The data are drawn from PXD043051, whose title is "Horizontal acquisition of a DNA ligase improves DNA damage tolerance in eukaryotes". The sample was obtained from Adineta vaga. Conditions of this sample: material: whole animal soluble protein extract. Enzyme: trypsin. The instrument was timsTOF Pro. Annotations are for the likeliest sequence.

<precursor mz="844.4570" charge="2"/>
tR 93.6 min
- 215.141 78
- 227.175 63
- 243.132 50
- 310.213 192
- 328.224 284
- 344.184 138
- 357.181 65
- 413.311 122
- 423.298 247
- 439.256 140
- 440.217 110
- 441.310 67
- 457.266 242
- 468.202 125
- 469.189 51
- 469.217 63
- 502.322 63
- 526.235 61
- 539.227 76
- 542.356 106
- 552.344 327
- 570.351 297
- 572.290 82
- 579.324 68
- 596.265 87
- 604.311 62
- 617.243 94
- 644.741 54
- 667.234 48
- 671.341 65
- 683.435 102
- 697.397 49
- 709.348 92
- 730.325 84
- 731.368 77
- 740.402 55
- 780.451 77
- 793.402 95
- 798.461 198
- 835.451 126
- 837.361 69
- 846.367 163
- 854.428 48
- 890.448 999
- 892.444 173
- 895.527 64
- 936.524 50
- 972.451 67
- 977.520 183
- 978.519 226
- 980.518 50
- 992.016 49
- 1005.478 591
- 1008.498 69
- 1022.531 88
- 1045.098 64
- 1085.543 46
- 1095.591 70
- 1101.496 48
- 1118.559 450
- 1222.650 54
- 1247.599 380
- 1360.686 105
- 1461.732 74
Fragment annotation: 215.141: int LT, 227.175: b2, 243.132: int IE, 310.213: b3-H2O, 328.224: b3, 344.184: int TIE, 413.311: a4, 423.298: b4-H2O, 441.310: b4, 457.266: int LTIE, 502.322: y4, 542.356: a5, 552.344: b5-H2O, 570.351: b5, 683.435: b6, 731.368: y12^2+, 780.451: b7-H2O, 793.402: y6, 798.461: b7, 835.451: precursor-H2O^2+, 890.448: y7, 1005.478: y8, 1118.559: y9, 1247.599: y10, 1360.686: y11, 1461.732: y12
Candidates:
- LLTIEIDPMC[Carbamidomethyl]LIEK | 0.99
Modified residues: carbamidomethylation on C10; Calculated mass: 1686.8936 Da; Error: +3.5 ppm; Explained intensity: 64%; Backbone bonds with an ion: 8 of 13; Neutral mass: 1686.899 Da